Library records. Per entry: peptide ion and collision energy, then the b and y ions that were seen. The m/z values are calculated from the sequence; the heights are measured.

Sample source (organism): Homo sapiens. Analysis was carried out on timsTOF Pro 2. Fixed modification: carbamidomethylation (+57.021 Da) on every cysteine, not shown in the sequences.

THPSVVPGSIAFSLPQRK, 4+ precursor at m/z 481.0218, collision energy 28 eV
775.410 100% <b8>
875.510 64% <y7>
650.872 64% <y12^2>
528.325 61% <y4>
239.114 54% <b2>
1146.663 53% <y10>
522.267 52% <b5>
621.336 41% <b6>
946.547 40% <y8>
728.441 34% <y6>
423.199 20% <b4>
1203.684 17% <y11>

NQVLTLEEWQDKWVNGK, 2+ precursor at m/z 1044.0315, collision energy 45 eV
974.505 100% <y8>
556.309 97% <b5>
603.325 89% <y5>
846.447 63% <y7>
1289.627 60% <y10>
798.436 57% <b7>
731.420 50% <y6>

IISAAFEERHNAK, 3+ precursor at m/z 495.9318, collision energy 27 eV
686.852 100% <y12^2>
551.275 58% <y9^2>
630.310 53% <y11^2>
515.757 42% <y8^2>
1030.506 38% <y8>
883.438 32% <y7>
469.252 31% <y4>
625.353 23% <y5>
754.395 20% <y6>
1101.544 18% <y9>
586.794 17% <y10^2>